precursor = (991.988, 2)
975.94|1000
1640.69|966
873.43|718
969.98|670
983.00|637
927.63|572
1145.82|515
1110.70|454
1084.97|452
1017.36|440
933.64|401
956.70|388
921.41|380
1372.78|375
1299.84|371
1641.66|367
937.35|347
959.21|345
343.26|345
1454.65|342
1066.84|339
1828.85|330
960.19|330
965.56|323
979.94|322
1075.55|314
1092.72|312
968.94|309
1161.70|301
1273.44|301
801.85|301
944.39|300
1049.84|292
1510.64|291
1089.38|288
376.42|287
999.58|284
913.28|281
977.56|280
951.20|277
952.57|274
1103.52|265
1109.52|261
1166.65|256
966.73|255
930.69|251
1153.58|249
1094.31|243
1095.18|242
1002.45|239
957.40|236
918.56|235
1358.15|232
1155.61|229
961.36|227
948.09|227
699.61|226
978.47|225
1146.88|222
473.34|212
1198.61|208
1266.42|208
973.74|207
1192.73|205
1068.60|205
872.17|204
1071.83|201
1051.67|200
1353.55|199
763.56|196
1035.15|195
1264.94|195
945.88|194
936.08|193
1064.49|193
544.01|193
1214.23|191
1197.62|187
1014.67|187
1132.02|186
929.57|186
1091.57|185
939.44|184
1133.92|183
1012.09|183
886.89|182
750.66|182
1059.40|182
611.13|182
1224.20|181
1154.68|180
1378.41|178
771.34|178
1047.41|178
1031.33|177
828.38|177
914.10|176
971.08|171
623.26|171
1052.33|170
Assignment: (+229.16)-IWTSYTEYVFC(+57.02)RE (0.99)
Mods: a TMT 6/10/11-plex tag on the N-terminus and carbamidomethylation on C11 | Calculated monoisotopic mass: 1981.9447 Da | Bond coverage: 8 of 12 | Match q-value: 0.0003 | From protein: BTB/POZ domain-containing protein KCTD12 (KCTD12, Q96CX2) | Protein's organism: Homo sapiens
Fragment ions:
1640.69: y12
873.43: y6
983.00: precursor-H2O++
1110.70: b7
1372.78: b9
1641.66: y12 M+1
343.26: b1
1454.65: y11
1103.52: y8
1002.45: y7
1266.42: y9
1353.55: y10

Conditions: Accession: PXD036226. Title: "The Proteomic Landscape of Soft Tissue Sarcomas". Species sampled: Homo sapiens. The sample: material: formalin-fixed paraffin-embedded tumour tissue; clinical group: soft tissue sarcoma; mixed: 10 sarcoma patient samples plus pooled reference; fraction: high-pH fraction 04. Proteins were digested with trypsin. Data were collected with CID fragmentation on Orbitrap Fusion Lumos. Fragment masses are of low resolution, good to about 0.5 m/z.